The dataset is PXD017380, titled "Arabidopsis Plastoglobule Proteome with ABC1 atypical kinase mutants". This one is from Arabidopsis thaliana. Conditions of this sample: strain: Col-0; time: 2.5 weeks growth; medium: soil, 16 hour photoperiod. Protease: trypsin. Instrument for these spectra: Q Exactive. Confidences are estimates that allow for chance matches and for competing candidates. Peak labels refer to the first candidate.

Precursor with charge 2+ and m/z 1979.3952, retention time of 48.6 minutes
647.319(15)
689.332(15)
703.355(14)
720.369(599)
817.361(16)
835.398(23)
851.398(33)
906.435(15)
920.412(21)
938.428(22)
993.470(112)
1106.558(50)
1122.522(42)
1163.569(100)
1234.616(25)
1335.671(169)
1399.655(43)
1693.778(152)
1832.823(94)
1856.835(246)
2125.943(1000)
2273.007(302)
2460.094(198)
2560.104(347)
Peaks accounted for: 720.369 [y_6] | 835.398 [y_7 +D] | 906.435 [y_8 +A] | 993.470 [y_9 +S] | 1106.558 [y_10 +L] | 1163.569 [y_11 +G] | 1234.616 [y_12 +A] | 1335.671 [y_13 +T] | 1693.778 [y_16 +GWD] | 1856.835 [y_17 +Y] | 2125.943 [y_20 +PGD] | 2273.007 [y_21 +F] | 2560.104 [y_24 +TGE] | 851.398 [b_8] | 938.428 [b_9 +S] | 1122.522 [b_11 +PS] | 1832.823 [b_17] | 647.319 [b_6-H2O] | 920.412 [b_9-H2O]
Sequences that fit:
* YLGPFSGESPSYLTGEFPGDYGWDTAGLSADPETFAR: 0.90
Monoisotopic mass: 3956.7693 Da
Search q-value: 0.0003
Neutral mass: 3956.776 Da
Residues whose order the peaks leave open: Y1-E8, P10-S11, Y12-L13, T14-E16, P18-D20, G22-D24, P32-R37